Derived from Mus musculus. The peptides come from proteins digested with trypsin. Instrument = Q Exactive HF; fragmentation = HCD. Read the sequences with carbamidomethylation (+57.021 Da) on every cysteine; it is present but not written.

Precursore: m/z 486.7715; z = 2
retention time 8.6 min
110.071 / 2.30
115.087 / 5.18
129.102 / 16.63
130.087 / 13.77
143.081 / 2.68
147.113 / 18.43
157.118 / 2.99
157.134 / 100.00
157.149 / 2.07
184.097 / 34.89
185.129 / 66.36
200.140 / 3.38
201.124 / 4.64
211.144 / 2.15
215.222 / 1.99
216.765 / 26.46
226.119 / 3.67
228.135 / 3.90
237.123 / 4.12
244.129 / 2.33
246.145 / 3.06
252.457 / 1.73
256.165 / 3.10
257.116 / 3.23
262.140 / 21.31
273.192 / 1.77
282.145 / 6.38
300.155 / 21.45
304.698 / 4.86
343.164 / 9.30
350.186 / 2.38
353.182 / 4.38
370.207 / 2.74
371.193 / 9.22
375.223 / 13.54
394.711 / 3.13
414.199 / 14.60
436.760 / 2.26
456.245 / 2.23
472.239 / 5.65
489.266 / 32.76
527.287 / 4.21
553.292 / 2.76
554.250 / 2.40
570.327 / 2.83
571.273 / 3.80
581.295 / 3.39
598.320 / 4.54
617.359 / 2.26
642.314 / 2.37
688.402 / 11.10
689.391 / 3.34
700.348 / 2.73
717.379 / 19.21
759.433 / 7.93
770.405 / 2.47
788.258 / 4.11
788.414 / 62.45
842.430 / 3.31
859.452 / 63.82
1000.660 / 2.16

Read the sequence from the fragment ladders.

The 2+ precursor at m/z 486.7715 corresponds to a neutral mass of 971.528 Da.

y ladder (C-terminus first), start = water + proton (19.018):
y1 147.113: +128.095 = K
y2 262.140: +115.027 = D
y3 375.223: +113.083 = L/I
y4 489.266: +114.043 = N
y? 717.379: +228.113 = a mass that would fit D + L/I, or E + V, or M + P
y? 788.414: +71.035 = A
y? 859.452: +71.038 = A
MH+ minus the last y ion: 113.08 = L/I

b ladder as read from the N-terminus, with a proton (1.007) as the base:
b2 185.129: +184.122 = a mass that would fit A + L/I
b3 256.165: +71.036 = A
b? 598.320: +342.155 = a stretch that the mass alone does not identify
From the last b ion up to MH+ less water: 356.21 = a stretch that the mass alone does not identify

Result: LAA(228.113 Da)NLDK, incomplete where a mass is shown. L is written for L/I.

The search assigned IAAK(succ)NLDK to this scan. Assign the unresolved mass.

228.113 Da is K(succ), whose residues add up to 228.111.
Calculated mass 971.529 Da; observed 971.528 Da.

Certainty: good
Peak assignments:
157.134 → a2
185.129 → b2
859.452 → y7
788.414 → y6
489.266 → y4
300.155 → int. AK(succ)
262.140 → y2
717.379 → y5
147.113 → y1
129.102 → y1-H2O
414.199 → int. AK(succ)N
130.087 → y1-NH3
375.223 → y3
343.164 → int. K(succ)N
371.193 → int. AAK(succ)
472.239 → y4-NH3
115.087 → int. AA-CO
598.320 → b5
228.135 → int. NL
571.273 → int. K(succ)NLD
581.295 → b5-NH3
200.140 → int. NL-CO
842.430 → y7-NH3
394.711 → y6^2
256.165 → b3
570.327 → a5
700.348 → y5-NH3
143.081 → int. AA
770.405 → y6-H2O
350.186 → y5-H2O^2
244.129 → y2-H2O
456.245 → int. K(succ)NL